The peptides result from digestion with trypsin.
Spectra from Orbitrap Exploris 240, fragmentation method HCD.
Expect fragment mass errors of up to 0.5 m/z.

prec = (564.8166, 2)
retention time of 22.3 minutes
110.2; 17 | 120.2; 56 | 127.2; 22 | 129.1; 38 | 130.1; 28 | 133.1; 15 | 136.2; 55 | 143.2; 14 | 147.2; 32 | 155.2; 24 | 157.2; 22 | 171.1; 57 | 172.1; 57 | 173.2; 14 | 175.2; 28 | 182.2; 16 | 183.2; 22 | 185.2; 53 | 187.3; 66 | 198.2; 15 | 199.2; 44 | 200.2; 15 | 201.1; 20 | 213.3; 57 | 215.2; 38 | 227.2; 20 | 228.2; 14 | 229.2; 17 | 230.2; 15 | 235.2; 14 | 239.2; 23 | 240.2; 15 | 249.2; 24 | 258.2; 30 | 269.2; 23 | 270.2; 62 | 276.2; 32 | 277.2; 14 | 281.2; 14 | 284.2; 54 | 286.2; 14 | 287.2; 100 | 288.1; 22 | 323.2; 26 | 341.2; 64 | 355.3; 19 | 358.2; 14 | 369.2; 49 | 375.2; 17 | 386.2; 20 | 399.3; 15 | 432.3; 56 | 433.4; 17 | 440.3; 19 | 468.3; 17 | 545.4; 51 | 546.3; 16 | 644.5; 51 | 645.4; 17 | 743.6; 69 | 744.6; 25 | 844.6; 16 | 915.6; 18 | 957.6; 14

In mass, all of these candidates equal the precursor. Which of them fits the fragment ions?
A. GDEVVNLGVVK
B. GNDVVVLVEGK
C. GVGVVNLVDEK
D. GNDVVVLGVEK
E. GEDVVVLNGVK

Answer: D (GNDVVVLGVEK).

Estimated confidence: high
Identified fragments: {"y1-18": 129.1, "y1": 147.2, "b2-17": 155.2, "y2-18": 258.2, "b3-18": 269.2, "b3-17": 270.2, "y2": 276.2, "b3": 287.2, "a4 or y3-17": 358.2, "b4-17": 369.2, "y3": 375.2, "b4": 386.2, "y4": 432.3, "y4 M+1": 433.4, "b5-17": 468.3, "y5": 545.4, "y5 M+1": 546.3, "y6": 644.5, "y6 M+1": 645.4, "y7": 743.6, "y7 M+1": 744.6, "y9": 957.6}